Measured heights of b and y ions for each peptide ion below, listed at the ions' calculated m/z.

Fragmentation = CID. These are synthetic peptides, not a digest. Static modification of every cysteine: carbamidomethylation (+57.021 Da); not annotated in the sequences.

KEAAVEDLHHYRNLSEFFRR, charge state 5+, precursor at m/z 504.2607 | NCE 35
160.101[1] [y3+++]  165.095[1] [b3++]  166.114[1] [y2++]  175.119[5] [y1]  209.124[1] [y4+++]  250.147[1] [b5++]  252.138[1] [y5+++]  258.145[5] [b2]
313.182[32] [y4++]  329.182[3] [b3]  331.220[1] [y2]  331.838[1] [b9+++]  372.182[3] [b7++]  377.524[1] [b10+++]  400.219[8] [b4]  408.891[5] [y9+++]
421.219[2] [y6++]  431.879[2] [b11+++]  463.246[28] [y10+++]  477.761[7] [y7++]  478.288[7] [y3]  483.913[9] [b12+++]  497.254[48] [b9++]  499.287[3] [b5]
521.927[4] [b13+++]  534.783[9] [y8++]  559.622[4] [b14+++]  592.313[45] [y13+++]  625.357[8] [y4]  628.330[6] [b6]  630.655[100] [y14+++]  647.315[3] [b11++]
673.670[33] [y15+++]  680.669[2] [b17+++]  694.365[5] [y10++]  706.692[47] [y16+++]  725.365[5] [b12++]  729.692[1] [b18+++]  730.371[36] [y17+++]  743.357[39] [b7]
754.399[7] [y5]  762.895[4] [y11++]  782.387[1] [b13++]  831.424[1] [y12++]  841.432[1] [y6]  856.441[3] [b8]  946.966[1] [b16++]  954.516[1] [y7]
993.500[1] [b9]  1010.001[1] [y15++]  1020.500[1] [b17++]

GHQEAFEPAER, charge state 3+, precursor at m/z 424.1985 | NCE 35
175.119[1] [y1]  188.103[1] [y3++]  195.088[1] [b2]  236.629[55] [y4++]  262.117[2] [b5++]  301.151[4] [y5++]  304.162[1] [y2]  323.146[1] [b3]
335.651[14] [b6++]  374.685[9] [y6++]  375.199[9] [y3]  400.172[100] [b7++]  410.203[1] [y7++]  448.698[2] [b8++]  452.189[1] [b4]  472.251[65] [y4]
474.725[1] [y8++]  484.217[1] [b9++]  523.226[6] [b5]  538.754[1] [y9++]  548.738[1] [b10++]  601.294[5] [y5]  607.283[1] [y10++]  670.294[6] [b6]
748.362[1] [y6]  799.337[18] [b7]

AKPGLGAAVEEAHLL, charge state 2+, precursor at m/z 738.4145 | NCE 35
245.186[1] [y2]  297.192[1] [b3]  298.182[1] [b7++]  354.214[1] [b4]  382.245[3] [y3]  383.235[1] [b9++]  441.240[1] [y8++]  453.282[3] [y4]
467.298[3] [b5]  505.269[1] [y10++]  512.277[1] [b11++]  524.319[1] [b6]  561.811[1] [y11++]  582.325[4] [y5]  590.322[1] [y12++]  595.356[2] [b7]
616.325[21] [b13++]  638.848[100] [y13++]  666.393[2] [b8]  672.867[57] [b14++]  702.896[1] [y14++]  711.367[5] [y6]  765.462[3] [b9]  810.436[5] [y7]
881.473[5] [y8]  894.504[2] [b10]  952.510[2] [y9]  1009.531[9] [y10]  1023.547[5] [b11]  1094.584[5] [b12]  1122.615[1] [y11]  1179.637[2] [y12]
1231.643[1] [b13]  1276.690[18] [y13]  1344.727[1] [b14]

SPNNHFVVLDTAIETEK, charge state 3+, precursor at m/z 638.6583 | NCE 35
185.092[2] [b2]  189.105[1] [y3++]  253.626[1] [y4++]  276.155[3] [y2]  299.135[1] [b3]  310.169[1] [y5++]  345.687[2] [y6++]  349.156[3] [b6++]
377.203[17] [y3]  396.211[7] [y7++]  398.690[36] [b7++]  413.178[3] [b4]  448.225[71] [b8++]  453.724[3] [y8++]  504.767[99] [b9++]  506.246[34] [y4]
510.266[17] [y9++]  550.237[18] [b5]  559.801[16] [y10++]  562.280[65] [b10++]  609.335[3] [y11++]  612.804[31] [b11++]  619.330[100] [y5]  648.323[21] [b12++]
682.869[4] [y12++]  690.367[48] [y6]  697.305[7] [b6]  704.865[28] [b13++]  751.398[2] [y13++]  769.386[21] [b14++]  791.415[44] [y7]  796.374[36] [b7]
808.420[6] [y14++]  819.910[6] [b15++]  865.441[7] [y15++]  884.431[11] [b16++]  895.442[43] [b8]  906.441[78] [y8]  1008.526[13] [b9]  1019.526[29] [y9]
1118.594[10] [y10]  1123.553[5] [b10]  1217.662[1] [y11]  1224.601[1] [b11]  1295.638[1] [b12]

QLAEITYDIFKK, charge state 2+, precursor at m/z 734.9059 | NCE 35
242.150[3] [b2]  275.208[4] [y2]  313.187[5] [b3]  407.229[3] [y6++]  422.276[11] [y3]  442.230[9] [b4]  514.295[11] [y8++]  535.360[24] [y4]
555.314[7] [b5]  578.816[12] [y9++]  614.335[31] [y10++]  650.387[19] [y5]  656.361[9] [b6]  661.853[100] [b11++]  670.877[68] [y11++]  813.451[18] [y6]
819.425[4] [b7]  914.498[56] [y7]  934.452[14] [b8]  1027.582[26] [y8]  1047.536[3] [b9]  1156.625[18] [y9]  1194.604[4] [b10]  1227.662[26] [y10]
1322.699[13] [b11]  1340.746[6] [y11]

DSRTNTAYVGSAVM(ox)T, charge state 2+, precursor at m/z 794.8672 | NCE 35
267.101[14] [y2]  359.167[2] [b3]  366.169[9] [y3]  437.206[4] [y4]  455.207[1] [b8++]  460.215[1] [b4]  524.238[4] [y5]  533.252[1] [b10++]
574.258[4] [b5]  576.768[1] [b11++]  581.260[42] [y6]  612.286[4] [b12++]  661.820[14] [b13++]  675.306[10] [b6]  680.328[43] [y7]  693.838[1] [y13++]
735.338[31] [b14++]  737.354[5] [y14++]  746.343[35] [b7]  843.392[31] [y8]  909.406[56] [b8]  914.429[7] [y9]  1008.474[100] [b9]  1015.477[3] [y10]
1065.496[10] [b10]  1129.519[1] [y11]  1152.528[14] [b11]  1223.565[21] [b12]  1230.567[2] [y12]  1322.634[43] [b13]

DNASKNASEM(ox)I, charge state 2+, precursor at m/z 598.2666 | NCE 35
230.077[16] [b2]  279.137[36] [y2]  301.114[14] [b3]  388.146[10] [b4]  394.680[1] [b8++]  404.697[1] [y7++]  408.180[10] [y3]  448.213[1] [y8++]
459.202[5] [b9++]  483.732[6] [y9++]  495.212[32] [y4]  516.241[17] [b5]  532.719[100] [b10++]  540.753[3] [y10++]  566.249[58] [y5]  630.284[6] [b6]
680.292[17] [y6]  701.321[44] [b7]  788.353[20] [b8]  808.387[16] [y7]  895.419[39] [y8]  917.396[53] [b9]  966.456[23] [y9]  1064.431[10] [b10]

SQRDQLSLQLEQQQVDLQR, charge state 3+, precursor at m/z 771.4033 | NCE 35
244.117[1] [b4++]  266.148[1] [y4++]  303.178[11] [y2]  308.146[1] [b5++]  372.199[3] [b3]  379.711[2] [y6++]  416.262[21] [y3]  443.741[5] [y7++]
464.746[3] [b8++]  487.226[4] [b4]  507.770[9] [y8++]  528.775[13] [b9++]  531.289[98] [y4]  572.291[5] [y9++]  585.317[26] [b10++]  615.284[10] [b5]
628.833[10] [y10++]  630.357[46] [y5]  649.839[37] [b11++]  713.868[32] [b12++]  728.369[25] [b6]  749.405[55] [y12++]  758.416[33] [y6]  777.897[5] [b13++]
792.921[8] [y13++]  815.401[10] [b7]  841.926[54] [b14++]  849.463[2] [y14++]  886.474[19] [y7]  891.461[100] [b15++]  913.492[5] [y15++]  928.485[15] [b8]
948.974[32] [b16++]  971.005[4] [y16++]  1014.533[28] [y8]  1049.056[5] [y17++]  1056.543[16] [b9]  1143.575[22] [y9]  1169.627[14] [b10]  1256.659[12] [y10]
1298.670[8] [b11]  1384.718[1] [y11]  1426.729[3] [b12]  1497.802[1] [y12]  1554.787[1] [b13]

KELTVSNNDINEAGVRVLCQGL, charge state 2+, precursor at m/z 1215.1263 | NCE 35
371.229[5] [b3]  472.277[3] [b4]  477.213[5] [y4]  571.345[14] [b5]  590.297[2] [y5]  601.322[1] [y11++]  658.343[5] [y12++]  658.377[5] [b6]
679.333[1] [b12++]  689.365[4] [y6]  743.363[2] [b14++]  772.398[6] [y14++]  772.420[6] [b7]  792.897[2] [b15++]  829.420[2] [y15++]  845.466[44] [y7]
886.441[5] [y16++]  886.463[5] [b8]  920.482[9] [b17++]  929.957[4] [y17++]  944.535[12] [y8]  977.024[11] [b18++]  979.492[3] [y18++]  1001.490[100] [b9]
1001.556[100] [y9]  1057.039[7] [b19++]  1072.593[50] [y10]  1086.557[11] [y20++]  1114.574[12] [b10]  1121.068[27] [b20++]  1149.579[25] [b21++]  1201.636[14] [y11]